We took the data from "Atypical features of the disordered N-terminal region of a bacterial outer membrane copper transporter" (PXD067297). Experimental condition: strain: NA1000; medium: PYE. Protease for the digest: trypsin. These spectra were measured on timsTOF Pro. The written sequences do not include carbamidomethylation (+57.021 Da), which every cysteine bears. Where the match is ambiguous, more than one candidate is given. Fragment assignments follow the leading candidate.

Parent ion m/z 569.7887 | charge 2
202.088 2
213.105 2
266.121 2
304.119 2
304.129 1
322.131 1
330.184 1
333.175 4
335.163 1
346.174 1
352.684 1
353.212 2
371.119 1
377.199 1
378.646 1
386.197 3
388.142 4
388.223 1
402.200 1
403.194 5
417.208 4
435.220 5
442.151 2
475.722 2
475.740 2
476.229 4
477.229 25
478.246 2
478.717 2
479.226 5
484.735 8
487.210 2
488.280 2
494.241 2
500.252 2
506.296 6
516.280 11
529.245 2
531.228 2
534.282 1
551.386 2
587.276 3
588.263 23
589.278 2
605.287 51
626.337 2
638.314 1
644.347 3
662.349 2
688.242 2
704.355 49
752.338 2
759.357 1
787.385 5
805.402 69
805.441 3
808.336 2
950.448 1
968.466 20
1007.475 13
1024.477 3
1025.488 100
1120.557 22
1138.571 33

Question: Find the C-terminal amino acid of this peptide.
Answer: Lysine, written K.

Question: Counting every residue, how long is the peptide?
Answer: 11 amino acid residues.

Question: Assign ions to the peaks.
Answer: 333.18 y3 | 352.68 y7++ | 388.14 int QGSD | 402.20 y4-H2O | 417.21 b4-H2O | 435.22 b4 | 477.23 y5 | 484.74 y9++ | 516.28 b5-H2O | 587.28 y6-H2O | 588.26 y6-NH3 | 605.29 y6 | 662.35 b6 | 704.36 y7 | 787.39 y8-H2O | 805.40 y8 | 950.45 y9-H2O | 968.47 y9 | 1007.48 y10-H2O | 1025.49 y10 | 1138.57 precursor

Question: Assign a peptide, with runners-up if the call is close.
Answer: IGYTVQGSDAK
Assignment confidence: 0.99